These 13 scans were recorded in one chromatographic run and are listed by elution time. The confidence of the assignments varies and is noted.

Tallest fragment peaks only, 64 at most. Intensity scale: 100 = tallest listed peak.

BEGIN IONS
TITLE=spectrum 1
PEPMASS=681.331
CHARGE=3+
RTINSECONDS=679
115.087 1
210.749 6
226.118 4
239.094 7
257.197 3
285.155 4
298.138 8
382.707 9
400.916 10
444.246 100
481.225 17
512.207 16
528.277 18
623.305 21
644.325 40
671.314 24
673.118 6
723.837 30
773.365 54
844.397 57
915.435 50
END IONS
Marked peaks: y4 444.246; y6 644.325; y7 773.365; y8 844.397; y9 915.435; b6 528.277; b2-H2O 226.118; b3-NH3 298.138; int(AAAA) 285.155
Top hit: DKAAAATAAGGGGGAAAEAEPEAK [90%]
Explained intensity: 69% | Organism: Chlamydomonas reinhardtii | Order taken from the database: D1-A6, T7-A15, A19-E20, P21-K24

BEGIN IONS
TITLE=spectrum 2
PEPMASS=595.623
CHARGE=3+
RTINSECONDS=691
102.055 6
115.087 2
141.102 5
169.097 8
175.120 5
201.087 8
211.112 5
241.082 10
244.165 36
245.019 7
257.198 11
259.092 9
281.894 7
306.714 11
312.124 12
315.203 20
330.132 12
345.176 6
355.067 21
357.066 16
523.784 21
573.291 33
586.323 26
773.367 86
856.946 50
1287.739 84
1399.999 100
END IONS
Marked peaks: y2 244.165; y3 315.203; y5 573.291; y7 773.367; b2 257.198; b5 586.323; int(AEE) 330.132; Imm-E 102.055
Top hit: KKAEEPAEEAEEEAPK [90%]
Explained intensity: 37% | Organism: Chlamydomonas reinhardtii | Order taken from the database: A3-E5, P6-E9, A10-E11, P15-K16

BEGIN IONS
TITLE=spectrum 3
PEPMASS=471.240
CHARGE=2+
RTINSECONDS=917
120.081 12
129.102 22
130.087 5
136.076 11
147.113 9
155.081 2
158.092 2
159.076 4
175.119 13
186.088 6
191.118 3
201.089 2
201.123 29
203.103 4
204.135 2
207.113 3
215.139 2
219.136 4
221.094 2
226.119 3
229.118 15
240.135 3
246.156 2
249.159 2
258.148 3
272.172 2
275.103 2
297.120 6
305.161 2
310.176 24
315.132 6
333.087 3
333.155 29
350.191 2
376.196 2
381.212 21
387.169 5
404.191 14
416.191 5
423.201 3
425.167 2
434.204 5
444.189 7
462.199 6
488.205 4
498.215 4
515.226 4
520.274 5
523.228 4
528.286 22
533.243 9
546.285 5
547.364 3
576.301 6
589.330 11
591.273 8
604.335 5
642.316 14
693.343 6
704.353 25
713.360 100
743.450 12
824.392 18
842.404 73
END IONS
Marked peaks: y1 147.113; y2 310.176; y3 381.212; y4 528.286; y5 642.316; y6 713.360; y7 842.404; b2 229.118; y1-H2O 129.102; y1-NH3 130.087; y7-H2O 824.392; a2 201.123; int(AN-CO) 158.092; int(AN) 186.088; int(EAN-H2O) 297.120; int(EAN) 315.132; int(ANF) 333.155; int(ANFA) 404.191; int(EANF) 462.199; Imm-F 120.081; Imm-Y 136.076
Top hit: VEANFAYK [99%]
Explained intensity: 69% | Organism: Chlamydomonas reinhardtii | Order taken from the database: none

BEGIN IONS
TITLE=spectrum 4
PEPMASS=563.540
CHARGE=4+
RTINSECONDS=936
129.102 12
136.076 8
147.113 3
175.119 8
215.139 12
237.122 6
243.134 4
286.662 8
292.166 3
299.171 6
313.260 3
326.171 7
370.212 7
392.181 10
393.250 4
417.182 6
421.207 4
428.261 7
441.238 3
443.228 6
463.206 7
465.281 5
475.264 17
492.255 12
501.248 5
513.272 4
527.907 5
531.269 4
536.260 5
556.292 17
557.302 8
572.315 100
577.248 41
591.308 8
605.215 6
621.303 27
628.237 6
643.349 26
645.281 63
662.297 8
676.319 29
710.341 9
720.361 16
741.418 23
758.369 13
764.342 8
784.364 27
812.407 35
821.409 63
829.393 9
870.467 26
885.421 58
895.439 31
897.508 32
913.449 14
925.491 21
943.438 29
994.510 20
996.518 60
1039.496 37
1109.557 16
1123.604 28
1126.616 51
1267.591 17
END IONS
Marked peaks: y1 175.119; y4 475.264; y5 572.315; y5++ 286.662; y6 643.349; b2 292.166; b3 421.207; b5 591.308; b11 1267.591; y14-NH3++ 758.369; Imm-Y 136.076
Top hit: YKEAVKEC(cam)TSALEVAPNSVR [90%]
Explained intensity: 18% | Organism: Chlamydomonas reinhardtii | Order taken from the database: Y1-K2, A4-V5, K6-A11, L12-V14, N17-V19

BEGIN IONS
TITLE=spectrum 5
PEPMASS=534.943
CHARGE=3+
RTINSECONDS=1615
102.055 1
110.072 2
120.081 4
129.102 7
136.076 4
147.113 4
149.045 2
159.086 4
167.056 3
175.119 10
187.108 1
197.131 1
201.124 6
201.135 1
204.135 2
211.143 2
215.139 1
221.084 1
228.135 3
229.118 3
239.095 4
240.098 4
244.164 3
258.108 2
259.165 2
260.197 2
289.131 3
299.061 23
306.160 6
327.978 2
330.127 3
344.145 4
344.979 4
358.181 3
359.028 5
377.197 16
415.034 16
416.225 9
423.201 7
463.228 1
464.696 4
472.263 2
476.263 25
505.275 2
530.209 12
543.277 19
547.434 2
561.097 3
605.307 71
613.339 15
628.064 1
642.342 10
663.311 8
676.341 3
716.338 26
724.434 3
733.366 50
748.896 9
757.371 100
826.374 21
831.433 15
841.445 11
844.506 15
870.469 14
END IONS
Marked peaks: y1 175.119; y2 306.160; y3 377.197; y4 476.263; y5 605.307; y6 733.366; b5 543.277; b6 642.342; b7 757.371; y2-NH3 289.131; y6-NH3 716.338; y6-H2O++ 358.181; b2-NH3 211.143; int(DL-CO) 201.124; int(DL) 229.118; int(QE-H2O) 240.098; int(QE) 258.108; int(DVD) 330.127; int(EDV) 344.145; Imm-E 102.055
Top hit: KVAEDVDLQEVAMR [99%]
Explained intensity: 59% | Organism: Chlamydomonas reinhardtii | Order taken from the database: K1-D5

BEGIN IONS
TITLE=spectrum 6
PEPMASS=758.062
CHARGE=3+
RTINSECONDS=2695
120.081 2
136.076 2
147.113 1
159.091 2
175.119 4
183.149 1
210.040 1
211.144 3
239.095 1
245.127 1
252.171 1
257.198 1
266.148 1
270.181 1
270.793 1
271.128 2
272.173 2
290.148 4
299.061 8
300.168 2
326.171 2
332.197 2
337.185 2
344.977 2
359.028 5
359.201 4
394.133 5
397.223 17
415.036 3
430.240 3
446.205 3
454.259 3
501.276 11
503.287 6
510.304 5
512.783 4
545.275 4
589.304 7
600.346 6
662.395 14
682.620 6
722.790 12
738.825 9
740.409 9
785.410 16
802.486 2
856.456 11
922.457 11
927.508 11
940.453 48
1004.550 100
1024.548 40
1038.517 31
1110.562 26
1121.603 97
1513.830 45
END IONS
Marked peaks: y1 175.119; y3 359.201; y4 430.240; y5 501.276; y6 600.346; y10 856.456; y11 927.508; y12 1024.548; y12++ 512.783; y13 1121.603; y2-NH3 245.127; b6-H2O 545.275; int(APP) 266.148; int(APPA) 337.185; Imm-Y 136.076
Top hit: AGTVYAPGLSYAPPAAGGAVAAPSR [90%]
Explained intensity: 32% | Organism: Chlamydomonas reinhardtii | Order taken from the database: A1-A12, A16-A19, P23-S24

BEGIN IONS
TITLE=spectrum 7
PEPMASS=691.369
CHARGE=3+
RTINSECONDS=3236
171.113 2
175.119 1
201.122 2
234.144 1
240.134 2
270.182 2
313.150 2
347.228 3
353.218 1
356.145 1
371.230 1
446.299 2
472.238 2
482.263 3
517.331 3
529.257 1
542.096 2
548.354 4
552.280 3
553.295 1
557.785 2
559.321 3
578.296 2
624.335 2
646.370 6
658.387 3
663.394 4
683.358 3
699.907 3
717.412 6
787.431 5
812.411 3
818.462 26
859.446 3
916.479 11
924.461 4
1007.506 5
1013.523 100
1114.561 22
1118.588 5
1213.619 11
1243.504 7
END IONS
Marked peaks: y2 234.144; y3 347.228; y4 446.299; y5 517.331; y6 646.370; y7 717.412; y8 818.462; y12 1118.588; y17++ 787.431; b9 812.411; b4-H2O 313.150; b7-H2O 552.280; int(PAA) 240.134; int(PAAL) 353.218; int(AVLS) 371.230; int(PAALE) 482.263; int(PAALEA) 553.295
Top hit: AASTPAALEAAGSGVTAEAVLSK [90%]
Explained intensity: 27% | Organism: Chlamydomonas reinhardtii | Order taken from the database: A1-A6, A7-E9, G12-V15, S22-K23

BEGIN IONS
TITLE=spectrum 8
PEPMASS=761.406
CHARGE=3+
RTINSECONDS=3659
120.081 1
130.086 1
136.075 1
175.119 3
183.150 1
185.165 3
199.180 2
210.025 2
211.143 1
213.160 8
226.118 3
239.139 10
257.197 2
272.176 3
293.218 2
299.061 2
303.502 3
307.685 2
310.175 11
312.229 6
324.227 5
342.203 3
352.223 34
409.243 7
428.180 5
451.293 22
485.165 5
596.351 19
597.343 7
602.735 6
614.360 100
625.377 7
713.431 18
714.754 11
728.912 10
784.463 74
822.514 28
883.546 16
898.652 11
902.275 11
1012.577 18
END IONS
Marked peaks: y1 175.119; y6 614.360; y6++ 307.685; y7 713.431; y8 784.463; y9 883.546; y10 1012.577; b2 213.160; b3 312.229; y6-H2O 596.351; y6-NH3 597.343; a2 185.165; int(AGP) 226.118; int(VLE) 342.203
Top hit: VLVLEAGPTGDAM(ox)EVAVPAGITR [90%]
Explained intensity: 58% | Organism: Chlamydomonas reinhardtii | Order taken from the database: V1-L2, L4-M13, P18-T22

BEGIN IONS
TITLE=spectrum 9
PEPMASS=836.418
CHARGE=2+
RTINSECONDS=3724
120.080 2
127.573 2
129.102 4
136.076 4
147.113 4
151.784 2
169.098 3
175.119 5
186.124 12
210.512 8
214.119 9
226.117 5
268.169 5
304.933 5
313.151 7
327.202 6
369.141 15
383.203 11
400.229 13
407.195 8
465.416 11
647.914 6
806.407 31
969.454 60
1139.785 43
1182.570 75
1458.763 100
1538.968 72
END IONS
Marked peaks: y1 175.119; y3 400.229; y7 969.454; y9 1182.570; b2 214.119; b3 327.202; y3-NH3 383.203; a2 186.124; int(QP) 226.117; Imm-F 120.080; Imm-Y 136.076
Top hit: NVIYNVYMFQPQR [99%]
Explained intensity: 38% | Organism: Chlamydomonas reinhardtii | Order taken from the database: N1-V2, N5-V6, Y7-Q10, P11-Q12

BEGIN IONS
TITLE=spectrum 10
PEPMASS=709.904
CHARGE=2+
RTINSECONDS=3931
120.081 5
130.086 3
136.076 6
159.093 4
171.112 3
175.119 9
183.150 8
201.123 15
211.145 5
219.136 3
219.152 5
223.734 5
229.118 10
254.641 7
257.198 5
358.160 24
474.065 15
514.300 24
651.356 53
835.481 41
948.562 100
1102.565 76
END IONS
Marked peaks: y1 175.119; y4 514.300; y5 651.356; y7 835.481; y8 948.562; b2 229.118; b3 358.160; a2 201.123
Top hit: DLELLLAHPELR [99%]
Explained intensity: 64% | Organism: Chlamydomonas reinhardtii | Order taken from the database: D1-L2, L6-A7, P9-L11

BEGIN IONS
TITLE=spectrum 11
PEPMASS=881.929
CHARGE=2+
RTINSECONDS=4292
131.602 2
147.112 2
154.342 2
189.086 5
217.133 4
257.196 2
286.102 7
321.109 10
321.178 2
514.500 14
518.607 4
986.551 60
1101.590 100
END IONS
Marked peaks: y1 147.112; y9 986.551; y10 1101.590; b2 189.086; b3-H2O 286.102
Top hit: STDNPFDGAEDLQLLK [90%]
Explained intensity: 81% | Organism: Chlamydomonas reinhardtii | Order taken from the database: S1-T2, D3-F6, G8-L15

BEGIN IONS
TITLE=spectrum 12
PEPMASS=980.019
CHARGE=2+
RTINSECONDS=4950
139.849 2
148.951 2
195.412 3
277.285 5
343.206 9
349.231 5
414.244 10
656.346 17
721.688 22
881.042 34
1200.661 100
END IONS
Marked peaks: y3 343.206; y4 414.244; y11 1200.661
Top hit: GGGGSTTQLLEQFGVLAPAR [60%]; else another sequence or form [40%]

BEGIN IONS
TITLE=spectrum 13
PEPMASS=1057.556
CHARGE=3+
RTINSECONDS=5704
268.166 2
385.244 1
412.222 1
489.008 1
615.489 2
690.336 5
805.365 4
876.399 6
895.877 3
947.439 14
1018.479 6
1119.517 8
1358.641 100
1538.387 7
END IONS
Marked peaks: y6 690.336; y7 805.365; y8 876.399; y9 947.439; y10 1018.479; y11 1119.517; y14 1358.641; b4 385.244; b3-H2O 268.166; int(PAATA) 412.222
Top hit: ATLVAPTSVAFSLPAVSSLPAATAAADC(cam)NAAVR [90%]
Explained intensity: 92% | Order taken from the database: A1-V4, A5-L19, P20-A22, C28-R33

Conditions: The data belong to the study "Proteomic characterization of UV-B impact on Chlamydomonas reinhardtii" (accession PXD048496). Origin (species): Chlamydomonas reinhardtii. Experimental condition: material: cells, membrane-enriched pellet; treatment: UV-B; time: 16 h; medium: High Salt Medium. The sample was digested using trypsin. Note that the instrument was Q Exactive HF.